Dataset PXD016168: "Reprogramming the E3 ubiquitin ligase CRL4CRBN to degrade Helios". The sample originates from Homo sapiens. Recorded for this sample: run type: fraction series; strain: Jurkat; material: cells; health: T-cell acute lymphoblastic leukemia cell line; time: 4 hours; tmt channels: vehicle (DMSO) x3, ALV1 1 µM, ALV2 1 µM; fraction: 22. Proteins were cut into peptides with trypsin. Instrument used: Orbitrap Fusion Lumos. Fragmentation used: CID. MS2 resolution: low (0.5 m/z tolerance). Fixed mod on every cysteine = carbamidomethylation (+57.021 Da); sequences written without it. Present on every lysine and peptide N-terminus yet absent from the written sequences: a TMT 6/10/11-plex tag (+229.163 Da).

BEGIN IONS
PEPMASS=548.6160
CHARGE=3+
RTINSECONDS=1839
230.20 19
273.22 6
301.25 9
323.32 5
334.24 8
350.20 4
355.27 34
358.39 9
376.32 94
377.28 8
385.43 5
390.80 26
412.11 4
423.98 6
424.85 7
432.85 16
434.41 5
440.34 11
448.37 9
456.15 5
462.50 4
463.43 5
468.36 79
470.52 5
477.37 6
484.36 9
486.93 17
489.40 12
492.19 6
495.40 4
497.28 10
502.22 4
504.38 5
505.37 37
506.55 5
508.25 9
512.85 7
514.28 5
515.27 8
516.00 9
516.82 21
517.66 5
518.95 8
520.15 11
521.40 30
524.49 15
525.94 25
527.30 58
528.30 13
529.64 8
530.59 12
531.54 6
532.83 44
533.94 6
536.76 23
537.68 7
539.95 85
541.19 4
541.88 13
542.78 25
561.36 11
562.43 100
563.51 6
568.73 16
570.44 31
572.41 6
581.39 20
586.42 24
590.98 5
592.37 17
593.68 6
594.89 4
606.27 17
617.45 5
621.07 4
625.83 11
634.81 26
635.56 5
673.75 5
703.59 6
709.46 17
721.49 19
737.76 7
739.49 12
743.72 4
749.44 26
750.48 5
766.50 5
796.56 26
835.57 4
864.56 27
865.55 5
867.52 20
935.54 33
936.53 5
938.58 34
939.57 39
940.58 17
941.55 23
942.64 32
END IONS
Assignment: EQVYDAM[Oxidation]GEK
Conf.: 99%
Chemical formula: C65[13C]8H116N14[15N]2O24S
Explained intensity: 45%
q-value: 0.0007
Protein match: Nuclear autoantigenic sperm protein (NASP, P49321)
Protein positions: 145-154
Protein's organism: Homo sapiens
Precursor neutral mass: 1642.826 Da
Ions assigned: y4²⁺ = 355.27, y1 = 376.32, y1+i = 377.28, y5²⁺ = 390.80, b5²⁺ = 432.85, y6²⁺ = 448.37, b6²⁺ = 468.36, y2 = 505.37, y2+i = 506.55, b7-H2O²⁺ = 532.83, b7²⁺ = 541.88, p-H2O³⁺ = 542.78, b8-H2O²⁺ = 561.36, y3 = 562.43, y3+i = 563.51, b8²⁺ = 570.44, b3 = 586.42, b9-H2O²⁺ = 625.83, b9²⁺ = 634.81, y4 = 709.46, a4 = 721.49, b4 = 749.44, b4+i = 750.48, b5 = 864.56, b5+i = 865.55, b6 = 935.54, b6+i = 936.53